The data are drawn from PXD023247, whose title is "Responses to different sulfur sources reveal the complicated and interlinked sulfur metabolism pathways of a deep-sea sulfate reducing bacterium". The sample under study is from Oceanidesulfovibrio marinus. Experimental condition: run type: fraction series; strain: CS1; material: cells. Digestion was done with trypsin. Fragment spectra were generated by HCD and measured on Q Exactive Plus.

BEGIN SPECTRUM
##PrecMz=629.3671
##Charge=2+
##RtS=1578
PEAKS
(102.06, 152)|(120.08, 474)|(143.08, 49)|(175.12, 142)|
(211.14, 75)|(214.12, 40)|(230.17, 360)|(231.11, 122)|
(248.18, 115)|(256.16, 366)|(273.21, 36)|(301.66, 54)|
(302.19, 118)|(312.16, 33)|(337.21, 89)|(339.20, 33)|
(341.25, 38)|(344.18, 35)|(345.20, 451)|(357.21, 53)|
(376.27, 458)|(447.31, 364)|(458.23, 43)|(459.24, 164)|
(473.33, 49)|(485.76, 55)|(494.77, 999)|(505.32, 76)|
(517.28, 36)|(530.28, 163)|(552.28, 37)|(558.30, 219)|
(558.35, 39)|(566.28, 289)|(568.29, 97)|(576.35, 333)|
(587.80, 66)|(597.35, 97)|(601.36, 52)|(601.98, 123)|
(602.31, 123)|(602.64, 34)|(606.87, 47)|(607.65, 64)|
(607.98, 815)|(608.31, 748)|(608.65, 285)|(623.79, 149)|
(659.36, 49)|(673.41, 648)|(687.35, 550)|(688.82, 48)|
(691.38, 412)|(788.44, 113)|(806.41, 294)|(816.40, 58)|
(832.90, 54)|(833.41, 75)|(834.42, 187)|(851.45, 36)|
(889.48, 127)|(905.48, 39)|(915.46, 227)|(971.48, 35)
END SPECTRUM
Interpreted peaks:
376.27,y1
505.32,y2
576.35,y3
673.41,y4
788.44,y5
889.48,y6
143.08,b2
256.16,b3
102.06,immonium E
230.17,tag ion
Top hit: AALLTDPAEK[TMT6plex]
Confidence: confident, 99%
Mods: a TMT 6/10/11-plex tag on K10
Formula: C53[13C]4H97N12[15N]O18
Precursor mass error: +1.4 ppm
Intensity explained: 23%
Bonds covered: 8 of 9
From protein: Pyridoxamine 5'-phosphate oxidase family protein (E8L03_11725, A0ABX6NHM3)